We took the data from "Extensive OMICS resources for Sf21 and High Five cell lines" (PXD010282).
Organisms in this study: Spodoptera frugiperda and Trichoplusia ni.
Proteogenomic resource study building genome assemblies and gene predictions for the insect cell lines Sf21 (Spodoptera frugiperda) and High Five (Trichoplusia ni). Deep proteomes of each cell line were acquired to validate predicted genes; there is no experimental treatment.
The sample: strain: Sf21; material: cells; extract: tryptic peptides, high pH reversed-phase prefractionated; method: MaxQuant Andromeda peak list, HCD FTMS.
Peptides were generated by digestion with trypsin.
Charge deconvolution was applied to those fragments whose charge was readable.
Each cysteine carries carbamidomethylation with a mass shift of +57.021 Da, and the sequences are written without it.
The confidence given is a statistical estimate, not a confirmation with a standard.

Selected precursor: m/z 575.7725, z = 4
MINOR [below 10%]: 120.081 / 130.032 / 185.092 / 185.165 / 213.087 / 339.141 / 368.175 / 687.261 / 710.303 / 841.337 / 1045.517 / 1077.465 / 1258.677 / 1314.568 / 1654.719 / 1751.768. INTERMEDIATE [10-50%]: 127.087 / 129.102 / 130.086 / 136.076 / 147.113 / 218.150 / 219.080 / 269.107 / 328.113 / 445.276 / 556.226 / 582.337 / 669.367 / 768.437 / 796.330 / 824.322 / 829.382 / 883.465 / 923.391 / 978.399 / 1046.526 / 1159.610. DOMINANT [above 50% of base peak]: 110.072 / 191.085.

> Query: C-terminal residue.
K, lysine.

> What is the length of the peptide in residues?
20 residues in total.

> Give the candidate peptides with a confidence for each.
M(ox)APDDLDMHVIYDVSHNIAK (fairly confident)

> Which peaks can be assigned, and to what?
110.072 immonium H, 129.102 y1-H2O, 130.086 y1-NH3, 136.076 immonium Y, 147.113 y1, 185.092 int. PD-CO, 191.085 a2, 213.087 int. PD, 218.150 y2, 219.080 b2, 269.107 int. MH, 328.113 int. PDD, 339.141 int. SHN, 368.175 int. MHV, 445.276 y4, 556.226 int. PDDLD, 582.337 y5, 669.367 y6, 687.261 int. PDDLDM, 710.303 b7-CH4SO, 768.437 y7, 841.337 b8-CH4SO, 883.465 y8, 978.399 b9-CH4SO, 1046.526 y9, 1077.465 b10-CH4SO, 1159.610 y10, 1258.677 y11

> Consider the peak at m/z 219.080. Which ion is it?
The ion at m/z 219.080 is b2, corresponding to the first 2 residues (MA), charge 1+.

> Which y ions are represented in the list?
y1, y2, y4, y5, y6, y7, y8, y9, y10 and y11.